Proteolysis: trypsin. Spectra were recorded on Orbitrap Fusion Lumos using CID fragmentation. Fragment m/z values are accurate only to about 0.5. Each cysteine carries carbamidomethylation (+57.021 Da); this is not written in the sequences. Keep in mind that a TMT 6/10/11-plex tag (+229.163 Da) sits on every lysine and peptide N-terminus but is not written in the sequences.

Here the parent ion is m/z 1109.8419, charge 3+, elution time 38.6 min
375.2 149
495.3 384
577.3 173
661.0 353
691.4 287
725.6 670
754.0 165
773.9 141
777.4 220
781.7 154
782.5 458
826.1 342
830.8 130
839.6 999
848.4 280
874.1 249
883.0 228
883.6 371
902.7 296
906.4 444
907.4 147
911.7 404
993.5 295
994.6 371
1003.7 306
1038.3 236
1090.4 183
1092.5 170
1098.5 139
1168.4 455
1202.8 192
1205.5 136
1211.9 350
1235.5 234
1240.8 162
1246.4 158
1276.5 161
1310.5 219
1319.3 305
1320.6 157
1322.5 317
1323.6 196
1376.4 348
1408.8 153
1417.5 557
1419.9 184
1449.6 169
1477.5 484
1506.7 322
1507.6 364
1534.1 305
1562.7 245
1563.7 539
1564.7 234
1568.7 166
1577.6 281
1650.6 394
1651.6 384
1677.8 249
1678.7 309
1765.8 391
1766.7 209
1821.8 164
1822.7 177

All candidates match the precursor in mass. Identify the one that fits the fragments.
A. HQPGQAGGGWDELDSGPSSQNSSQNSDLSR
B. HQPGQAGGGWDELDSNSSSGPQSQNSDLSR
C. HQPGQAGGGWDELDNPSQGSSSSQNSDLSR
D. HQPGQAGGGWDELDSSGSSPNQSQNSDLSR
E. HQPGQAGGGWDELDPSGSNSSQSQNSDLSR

A - HQPGQAGGGWDELDSGPSSQNSSQNSDLSR.

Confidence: firm
Labelled peaks: 839.6: b14++, 725.6: b12++, 1417.5: y28++, 1563.7: y15+, 1477.5: b27++, 782.5: y15++, 1168.4: b21++, 906.4: y8+, 911.7: b16++, 1650.6: y16+, 1765.8: y17+, 1651.6: y16+ 13C, 495.3: b2+, 883.6: y17++, 994.6: b18-H2O++, 1507.6: y14+ 13C, 661.0: b11++, 1211.9: y23++ or b22++, 1376.4: b25++, 826.1: y16++, 1506.7: y14+, 1322.5: y12+, 1678.7: b14+ 13C, 1003.7: b18++, 1534.1: b28++, 1319.3: b24++, 993.5: y9+, 691.4: y6+, 1577.6: b29++, 848.4: b6+, 1677.8: b14+, 874.1: b15-H2O++, 1562.7: b13+, 1235.5: y11+, 1564.7: y15+ 13C, 883.0: b15++, 777.4: b5+, 1766.7: y17+ 13C, 1323.6: y12+ 13C, 1419.9: b26++, 1090.4: y10-NH3+, 1822.7: b16+ 13C, 577.3: y5+, 1449.6: b12+, 754.0: y14++, 1821.8: b16+, 1240.8: y24++, 1276.5: y25++, 1320.6: b11+, 375.2: y3+, 907.4: y8+ 13C, 1205.5: b10+